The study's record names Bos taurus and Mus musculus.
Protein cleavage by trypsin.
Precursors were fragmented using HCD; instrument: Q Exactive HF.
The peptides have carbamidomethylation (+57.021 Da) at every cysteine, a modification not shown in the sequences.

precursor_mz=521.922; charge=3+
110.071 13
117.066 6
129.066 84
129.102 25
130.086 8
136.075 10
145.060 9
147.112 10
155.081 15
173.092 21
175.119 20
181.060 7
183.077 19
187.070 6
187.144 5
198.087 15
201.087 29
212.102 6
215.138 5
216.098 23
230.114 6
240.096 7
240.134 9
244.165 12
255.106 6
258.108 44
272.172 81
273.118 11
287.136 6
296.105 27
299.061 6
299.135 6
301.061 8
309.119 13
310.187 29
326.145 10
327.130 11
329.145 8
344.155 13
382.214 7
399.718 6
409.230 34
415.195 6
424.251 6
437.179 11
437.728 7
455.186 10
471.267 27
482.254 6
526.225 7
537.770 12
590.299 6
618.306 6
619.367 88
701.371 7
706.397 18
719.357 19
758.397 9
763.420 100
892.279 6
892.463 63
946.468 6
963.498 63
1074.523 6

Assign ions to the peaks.
110.071 (imm. H); 117.066 (int(GS-CO)); 129.066 (b2); 145.060 (int(GS)); 173.092 (int(AE-CO)); 175.119 (y1); 183.077 (int(AE-H2O)); 187.070 (int(EG)); 198.087 (int(SQ-H2O)); 201.087 (int(AE)); 216.098 (int(SQ)); 230.114 (a3); 240.096 (b3-H2O); 255.106 (int(GSQ-H2O)); 258.108 (b3); 272.172 (y2); 273.118 (int(GSQ)); 287.136 (int(SQA)); 310.187 (y5++); 329.145 (b4); 344.155 (int(AGSQ)); 382.214 (y7++); 409.230 (y3); 437.728 (y8-H2O++); 455.186 (b6-H2O); 482.254 (y9++); 537.770 (y10-NH3++); 618.306 (y12++); 619.367 (y5); 706.397 (y6); 763.420 (y7); 892.463 (y8); 946.468 (y9-NH3); 963.498 (y9); 1074.523 (y10-NH3)

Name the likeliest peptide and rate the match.
GAEAGSQAEGSPLHPR
Probability: 99%

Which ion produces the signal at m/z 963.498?
The signal at m/z 963.498 corresponds to y9, namely the last 9 residues (AEGSPLHPR), charge 1+.

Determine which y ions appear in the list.
y1, y2, y3, y5, y6, y7, y8, y9 and y12.